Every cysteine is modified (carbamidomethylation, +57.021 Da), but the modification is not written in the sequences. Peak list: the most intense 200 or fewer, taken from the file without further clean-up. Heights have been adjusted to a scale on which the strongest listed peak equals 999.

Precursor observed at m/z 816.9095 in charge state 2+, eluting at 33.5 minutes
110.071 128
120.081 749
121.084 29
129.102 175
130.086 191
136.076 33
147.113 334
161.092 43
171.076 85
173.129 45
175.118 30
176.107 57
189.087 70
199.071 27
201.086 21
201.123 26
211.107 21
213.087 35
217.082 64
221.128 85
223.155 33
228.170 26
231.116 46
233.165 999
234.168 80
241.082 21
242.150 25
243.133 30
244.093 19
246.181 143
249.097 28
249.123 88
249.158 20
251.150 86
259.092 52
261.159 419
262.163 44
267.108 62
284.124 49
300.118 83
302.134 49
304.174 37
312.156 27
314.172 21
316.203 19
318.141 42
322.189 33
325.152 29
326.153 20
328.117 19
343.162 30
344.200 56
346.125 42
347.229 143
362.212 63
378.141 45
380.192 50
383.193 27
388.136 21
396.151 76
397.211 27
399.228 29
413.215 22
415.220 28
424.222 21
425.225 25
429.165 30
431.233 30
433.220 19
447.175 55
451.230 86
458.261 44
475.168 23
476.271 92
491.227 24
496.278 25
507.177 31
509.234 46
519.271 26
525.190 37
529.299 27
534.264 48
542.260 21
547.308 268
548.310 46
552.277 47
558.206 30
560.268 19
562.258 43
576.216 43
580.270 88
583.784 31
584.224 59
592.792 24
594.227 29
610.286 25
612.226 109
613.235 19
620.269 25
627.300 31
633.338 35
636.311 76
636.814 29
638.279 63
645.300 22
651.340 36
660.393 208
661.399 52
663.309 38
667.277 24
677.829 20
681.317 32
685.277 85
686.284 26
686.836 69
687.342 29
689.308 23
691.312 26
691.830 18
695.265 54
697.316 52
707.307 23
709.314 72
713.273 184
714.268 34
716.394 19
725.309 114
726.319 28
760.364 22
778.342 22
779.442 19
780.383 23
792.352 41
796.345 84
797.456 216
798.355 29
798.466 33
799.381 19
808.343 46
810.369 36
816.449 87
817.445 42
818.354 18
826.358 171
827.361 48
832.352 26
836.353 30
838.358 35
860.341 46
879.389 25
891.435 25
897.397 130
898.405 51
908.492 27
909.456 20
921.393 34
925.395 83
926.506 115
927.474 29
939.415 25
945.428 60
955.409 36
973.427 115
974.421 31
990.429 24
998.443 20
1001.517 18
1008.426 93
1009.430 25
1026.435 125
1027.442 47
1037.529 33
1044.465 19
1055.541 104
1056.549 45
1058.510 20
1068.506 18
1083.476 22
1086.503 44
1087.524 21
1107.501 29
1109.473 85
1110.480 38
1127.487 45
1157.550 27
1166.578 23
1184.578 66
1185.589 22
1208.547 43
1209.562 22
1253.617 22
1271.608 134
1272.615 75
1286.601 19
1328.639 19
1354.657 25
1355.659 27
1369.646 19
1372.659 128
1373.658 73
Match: LFTSEEEHLAETVK (near certain)
Molecular formula: C72H113N17O26
Monoisotopic mass: 1631.8043 Da
Precursor error: +0.1 ppm
Matched intensity: 63%
Backbone bonds with an ion: 12 of 13
Precursor neutral mass: 1631.804 Da
Residues the ladder does not order: none
Ions assigned: a2 = 233.165; immonium F = 120.081; b2 = 261.159; y1 = 147.113; y5 = 547.308; y7 = 797.456; y6 = 660.393; y1-NH3 = 130.086; y1-H2O = 129.102; y2 = 246.181; y3 = 347.229; y11 = 1271.608; y12 = 1372.659; immonium H = 110.071; b8 = 973.427; y9 = 1055.541; y4 = 476.271; internal FT = 249.123; internal EHLA = 451.230; internal HL = 251.150; internal TS-H2O = 171.076; internal FT-CO = 221.128; a2 13C = 234.168; internal EEH = 396.151; y11++ = 636.311; y11 13C = 1272.615; y12 13C = 1373.658; internal TS = 189.087; y12++ = 686.836; y10 = 1184.578; internal SE = 217.082; b3 = 362.212; internal EH = 267.108; a8 = 945.428; b3-H2O = 344.200; internal TSEE = 447.175; internal EE = 259.092; y6 13C = 661.399; internal EHL = 380.192; internal AET-H2O = 284.124; internal AET = 302.134; internal EEHL = 509.234; y5 13C = 548.310; internal TV-CO = 173.129; internal EEH-H2O = 378.141; y9 13C = 1056.549; b2 13C = 262.163; b9 = 1086.503; y4-H2O = 458.261; internal TS-CO = 161.092; internal SEE = 346.125; internal EEEH = 525.190; b8-H2O = 955.409; internal HL-CO = 223.155; internal HLA = 322.189; y9-H2O = 1037.529; y7 13C = 798.466; y10-H2O++ = 583.784; y11-H2O++ = 627.300; b4-H2O = 431.233; immonium F 13C = 121.084; y12++ 13C = 687.342; y11++ 13C = 636.814; y7++ = 399.228; internal LAET = 415.220; internal EH-H2O = 249.097; internal SE-H2O = 199.071; y5-H2O = 529.299; y8-H2O = 908.492; y12-H2O 13C = 1355.659; b10 = 1157.550; y2-H2O = 228.170; internal TV = 201.123; y9-H2O++ = 519.271; y12-H2O = 1354.657; y10++ = 592.792; internal SEEE = 475.168; b6-H2O = 689.308; y10-H2O = 1166.578; y10 13C = 1185.589; y13++ = 760.364; internal EE-H2O = 241.082; internal LAE = 314.172; internal EEE = 388.136; internal AE = 201.086; y12-H2O++ = 677.829; a9 = 1058.510; y7-H2O = 779.442; b11 = 1286.601; b5-H2O = 560.268; b9-H2O = 1068.506

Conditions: Recorded for this sample: run type: standard. Acquired with HCD fragmentation. The peptides are synthetic standards.